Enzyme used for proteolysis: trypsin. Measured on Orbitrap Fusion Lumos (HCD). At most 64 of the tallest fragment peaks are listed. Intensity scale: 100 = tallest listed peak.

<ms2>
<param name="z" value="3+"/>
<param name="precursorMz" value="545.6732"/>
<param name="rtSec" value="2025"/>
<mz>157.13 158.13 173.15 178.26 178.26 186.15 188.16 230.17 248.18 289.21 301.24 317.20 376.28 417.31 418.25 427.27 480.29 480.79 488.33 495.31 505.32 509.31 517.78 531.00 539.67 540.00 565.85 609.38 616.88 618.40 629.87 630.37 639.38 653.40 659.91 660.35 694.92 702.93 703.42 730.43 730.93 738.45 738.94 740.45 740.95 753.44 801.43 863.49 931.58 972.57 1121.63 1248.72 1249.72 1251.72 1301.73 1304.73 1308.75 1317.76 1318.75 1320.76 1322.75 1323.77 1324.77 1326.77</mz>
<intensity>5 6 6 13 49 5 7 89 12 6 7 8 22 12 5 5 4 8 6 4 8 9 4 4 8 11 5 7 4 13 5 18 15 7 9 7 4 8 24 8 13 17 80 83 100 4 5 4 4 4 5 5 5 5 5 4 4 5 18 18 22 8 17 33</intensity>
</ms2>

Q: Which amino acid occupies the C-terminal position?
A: Lysine, written K.

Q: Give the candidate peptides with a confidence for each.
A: (tmt)-STQNK(tmt)LEK(tmt)
Match probability: 0.99

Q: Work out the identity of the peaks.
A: 230.17 (tag ion); 289.21 (a1); 317.20 (b1); 376.28 (y1); 418.25 (b2); 488.33 (y4^2+); 505.32 (y2); 509.31 (b5^2+); 539.67 (precursor-H2O^3+); 540.00 (precursor-NH3^3+); 565.85 (b6^2+); 609.38 (y6^2+); 618.40 (y3); 630.37 (b7^2+); 659.91 (y7^2+); 660.35 (b4)

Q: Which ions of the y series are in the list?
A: y1, y2, y3, y4, y6 and y7.

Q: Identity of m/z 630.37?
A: m/z 630.37 is assigned as b7^2+, that is, the first 7 residues (STQNKLE), charge 2+.